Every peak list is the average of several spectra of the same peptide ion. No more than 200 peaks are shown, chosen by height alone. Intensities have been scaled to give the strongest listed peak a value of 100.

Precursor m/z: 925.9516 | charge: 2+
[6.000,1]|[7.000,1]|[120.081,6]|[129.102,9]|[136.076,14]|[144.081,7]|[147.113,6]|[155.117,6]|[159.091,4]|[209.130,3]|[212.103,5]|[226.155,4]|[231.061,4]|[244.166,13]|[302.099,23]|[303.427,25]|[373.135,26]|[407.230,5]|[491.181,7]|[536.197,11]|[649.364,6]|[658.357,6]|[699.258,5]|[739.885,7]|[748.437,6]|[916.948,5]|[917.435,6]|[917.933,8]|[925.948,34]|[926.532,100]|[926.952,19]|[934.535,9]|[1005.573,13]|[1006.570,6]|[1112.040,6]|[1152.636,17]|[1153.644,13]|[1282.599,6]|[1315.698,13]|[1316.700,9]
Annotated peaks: {"925.95": "precursor 2+", "373.14": "b4", "302.10": "b3", "1152.64": "y10", "136.08": "imm Y", "1005.57": "y9", "244.17": "y2", "1153.64": "y10 iso1", "1315.70": "y11", "536.20": "b5", "129.10": "y1-H2O", "934.54": "y8", "1316.70": "y11 iso1", "917.93": "precursor-NH3 2+ iso1", "739.89": "y12 2+", "649.36": "y5", "147.11": "y1", "1006.57": "y9 iso1", "917.44": "precursor-NH3 2+", "748.44": "y6", "658.36": "y11 2+", "120.08": "imm F", "699.26": "b6", "407.23": "y3", "916.95": "precursor-H2O 2+", "226.16": "y2-H2O", "231.06": "b2"}
Best candidate: DDAAYYFASVVKNYPK
Probability correct: 99%
Mods: none
Backbone bonds with an ion: 12 of 15
From protein: Cell division coordinator CpoB (cpoB, P45955)
Residues: 197-212
Stretches of unproven order: S9-V10, K12-N13

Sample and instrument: The sample was sourced from Escherichia coli. The technique used to fragment the peptides was HCD.